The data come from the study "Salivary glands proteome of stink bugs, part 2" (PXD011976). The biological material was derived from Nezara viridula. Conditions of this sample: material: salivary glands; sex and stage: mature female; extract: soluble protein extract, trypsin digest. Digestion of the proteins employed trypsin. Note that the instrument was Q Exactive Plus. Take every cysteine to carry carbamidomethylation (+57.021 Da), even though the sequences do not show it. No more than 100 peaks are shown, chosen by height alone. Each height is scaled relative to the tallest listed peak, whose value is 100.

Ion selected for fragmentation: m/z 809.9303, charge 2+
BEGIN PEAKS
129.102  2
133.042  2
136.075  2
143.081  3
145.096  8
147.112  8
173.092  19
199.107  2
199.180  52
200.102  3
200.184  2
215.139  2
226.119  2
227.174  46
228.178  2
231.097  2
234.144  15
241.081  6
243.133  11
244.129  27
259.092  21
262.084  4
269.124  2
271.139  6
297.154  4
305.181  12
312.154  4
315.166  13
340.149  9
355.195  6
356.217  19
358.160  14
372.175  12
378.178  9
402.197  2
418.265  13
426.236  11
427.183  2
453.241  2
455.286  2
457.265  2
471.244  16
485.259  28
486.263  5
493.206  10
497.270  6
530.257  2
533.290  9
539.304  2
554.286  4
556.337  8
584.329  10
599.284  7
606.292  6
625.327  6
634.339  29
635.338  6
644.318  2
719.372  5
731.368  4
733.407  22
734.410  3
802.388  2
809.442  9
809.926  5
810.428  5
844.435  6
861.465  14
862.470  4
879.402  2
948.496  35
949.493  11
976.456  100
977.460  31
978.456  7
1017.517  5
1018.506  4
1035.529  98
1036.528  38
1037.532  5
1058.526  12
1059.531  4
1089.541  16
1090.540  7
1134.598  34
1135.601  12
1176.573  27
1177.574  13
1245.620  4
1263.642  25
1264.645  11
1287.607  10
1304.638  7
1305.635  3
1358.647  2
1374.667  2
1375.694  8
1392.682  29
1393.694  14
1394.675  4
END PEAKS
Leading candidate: LLEEVSSQVTDLASK
Confidence in the match: 99%
Modifications: none; Matched intensity: 62%; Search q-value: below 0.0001; Source protein: Arf-GAP domain-containing protein (NEZAVI_LOCUS6841, A0A9P0H7R1); Protein's organism: Nezara viridula; Measured neutral mass: 1617.846 Da
Explained peaks: 129.102: y(1)-H2O | 147.112: y(1) | 199.180: a(2) | 200.184: a(2) isotope | 215.139: int. LE-CO | 227.174: b(2) | 228.178: b(2) isotope | 231.097: int. EE-CO | 234.144: y(2) | 241.081: int. EE-H2O | 243.133: int. LE | 259.092: int. EE | 305.181: y(3) | 340.149: int. EEV-H2O | 356.217: b(3) | 358.160: int. EEV | 372.175: int. LEE | 402.197: int. VSSQ | 418.265: y(4) | 457.265: a(4) | 471.244: int. LEEV | 485.259: b(4) | 486.263: b(4) isotope | 533.290: y(5) | 556.337: a(5) | 584.329: b(5) | 634.339: y(6) | 635.338: y(6) isotope | 733.407: y(7) | 734.410: y(7) isotope | 809.926: prec(2+) | 810.428: prec(2+) isotope | 844.435: y(8)-NH3 | 861.465: y(8) | 862.470: y(8) isotope | 948.496: y(9) | 949.493: y(9) isotope | 1017.517: y(10)-H2O | 1018.506: y(10)-NH3 | 1035.529: y(10) | 1036.528: y(10) isotope | 1037.532: y(10) 2nd isotope | 1134.598: y(11) | 1135.601: y(11) isotope | 1245.620: y(12)-H2O | 1263.642: y(12) | 1264.645: y(12) isotope | 1374.667: y(13)-H2O | 1392.682: y(13) | 1393.694: y(13) isotope
Another precursor seems to contribute: TAAAQSLPCLLDCAK, charge 2, m/z 809.90; its peaks: 173.092: b(2) | 244.129: b(3) | 315.166: b(4) | 378.178: y(3) | 493.206: y(4) | 530.257: b(6) | 606.292: y(5) | 719.372: y(6) | 879.402: y(7) | 976.456: y(8) | 1089.541: y(9) | 1176.573: y(10) | 1304.638: y(11)